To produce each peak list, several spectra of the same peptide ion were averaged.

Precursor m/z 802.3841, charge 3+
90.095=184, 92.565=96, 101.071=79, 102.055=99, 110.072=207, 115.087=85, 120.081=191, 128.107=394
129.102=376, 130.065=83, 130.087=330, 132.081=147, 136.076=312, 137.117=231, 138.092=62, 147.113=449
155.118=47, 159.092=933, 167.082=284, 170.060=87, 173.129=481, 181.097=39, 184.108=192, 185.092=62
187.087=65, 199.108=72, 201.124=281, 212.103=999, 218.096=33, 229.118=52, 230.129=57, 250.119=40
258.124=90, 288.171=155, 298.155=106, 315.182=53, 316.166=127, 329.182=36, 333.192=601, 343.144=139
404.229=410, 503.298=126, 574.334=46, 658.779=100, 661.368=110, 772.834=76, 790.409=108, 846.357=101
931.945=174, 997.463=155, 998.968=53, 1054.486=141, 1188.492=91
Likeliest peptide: VTPNMSTWRPCDQVESAVAWK - 99%
Matched intensity: 67%; From protein: Transketolase 1 (tktA, P27302)
Peaks accounted for: 212.103 -> int(PN); 159.092 -> immonium W; 333.192 -> y2; 173.129 -> a2; 147.113 -> y1; 404.229 -> y3; 129.102 -> y1-H2O; 130.087 -> y1-NH3; 201.124 -> b2; 184.108 -> int(PN-CO); 931.945 -> y16++; 997.463 -> y17++; 1054.486 -> y18++; 343.144 -> int(PNM); 316.166 -> y2-NH3; 503.298 -> y4; 661.368 -> y6; 790.409 -> y7; 102.055 -> immonium E; 258.124 -> int(AW); 101.071 -> immonium Q; 199.108 -> int(TP); 230.129 -> int(AW-CO); 315.182 -> y2-H2O; 229.118 -> int(VE); 574.334 -> y5; 181.097 -> int(TP-H2O); 329.182 -> int(SAVA)

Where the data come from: Species of origin: Escherichia coli. Spectra were acquired by HCD fragmentation.